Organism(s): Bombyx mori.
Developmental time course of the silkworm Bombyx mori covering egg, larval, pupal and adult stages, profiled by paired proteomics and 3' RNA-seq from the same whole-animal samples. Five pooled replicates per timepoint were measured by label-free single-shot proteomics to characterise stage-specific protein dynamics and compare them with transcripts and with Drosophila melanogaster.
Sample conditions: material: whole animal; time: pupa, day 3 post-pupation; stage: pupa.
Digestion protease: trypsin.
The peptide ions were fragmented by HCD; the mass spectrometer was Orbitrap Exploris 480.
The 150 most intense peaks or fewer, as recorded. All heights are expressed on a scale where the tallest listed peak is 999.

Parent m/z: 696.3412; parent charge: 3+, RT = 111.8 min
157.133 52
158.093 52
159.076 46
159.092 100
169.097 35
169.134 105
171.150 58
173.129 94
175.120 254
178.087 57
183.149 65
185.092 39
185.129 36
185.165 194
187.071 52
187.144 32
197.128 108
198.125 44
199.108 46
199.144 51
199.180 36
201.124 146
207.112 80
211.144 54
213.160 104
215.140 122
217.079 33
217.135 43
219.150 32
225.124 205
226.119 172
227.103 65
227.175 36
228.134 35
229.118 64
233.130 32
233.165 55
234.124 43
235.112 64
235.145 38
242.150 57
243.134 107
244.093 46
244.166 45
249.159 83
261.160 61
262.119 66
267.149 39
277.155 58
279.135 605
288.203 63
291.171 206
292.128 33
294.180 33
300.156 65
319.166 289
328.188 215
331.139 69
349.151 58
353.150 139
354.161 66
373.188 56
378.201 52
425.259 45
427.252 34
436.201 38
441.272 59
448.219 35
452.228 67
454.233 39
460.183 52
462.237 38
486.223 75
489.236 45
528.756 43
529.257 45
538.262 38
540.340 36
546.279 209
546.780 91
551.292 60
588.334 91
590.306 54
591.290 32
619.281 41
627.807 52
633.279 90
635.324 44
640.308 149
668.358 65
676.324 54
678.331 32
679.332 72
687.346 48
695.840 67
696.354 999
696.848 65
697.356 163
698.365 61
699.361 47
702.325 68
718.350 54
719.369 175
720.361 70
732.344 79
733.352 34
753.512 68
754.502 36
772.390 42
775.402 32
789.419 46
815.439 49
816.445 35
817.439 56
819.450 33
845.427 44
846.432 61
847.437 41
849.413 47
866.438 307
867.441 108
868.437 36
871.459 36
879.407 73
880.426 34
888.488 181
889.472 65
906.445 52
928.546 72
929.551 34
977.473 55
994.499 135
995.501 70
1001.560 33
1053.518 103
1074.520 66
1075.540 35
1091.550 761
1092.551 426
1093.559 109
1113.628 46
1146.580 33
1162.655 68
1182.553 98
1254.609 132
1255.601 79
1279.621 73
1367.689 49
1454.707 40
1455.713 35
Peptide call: [Acetyl]-LSENFSLYPQFMYHLR
Posterior probability: 90%
Chemical formula: C98H139N23O26S; Precursor mass error: +1.7 ppm; Matched intensity: 33%; Bonds covered: 13 of 15
Fragment assignments: y1-17 at 158.09 | y1 at 175.12 | a2 at 215.14 | b2-18 at 225.12 | b2 at 243.13 | y2 at 288.20 | int. NFS-18 at 331.14 | int. NFS at 349.15 | b3-18 at 354.16 | int. PQF at 373.19 | y3 at 425.26 | int. NFSL at 462.24 | b4 at 486.22 | y7-17(2+) at 489.24 | y8(2+) at 546.28 | y8(2+) M+1 at 546.78 | y4 at 588.33 | y9(2+) at 627.81 | b5 at 633.28 | b6-18 at 702.33 | y5 at 719.37 | y6-17 at 849.41 | y6 at 866.44 | y6 M+1 at 867.44 | y6 M+2 at 868.44 | y7-17 at 977.47 | y7 at 994.50 | y7 M+1 at 995.50 | y8-17 at 1074.52 | y8 at 1091.55 | y8 M+1 at 1092.55 | y8 M+2 at 1093.56 | y9 at 1254.61 | y10 at 1367.69 | y11 at 1454.71 | y11 M+1 at 1455.71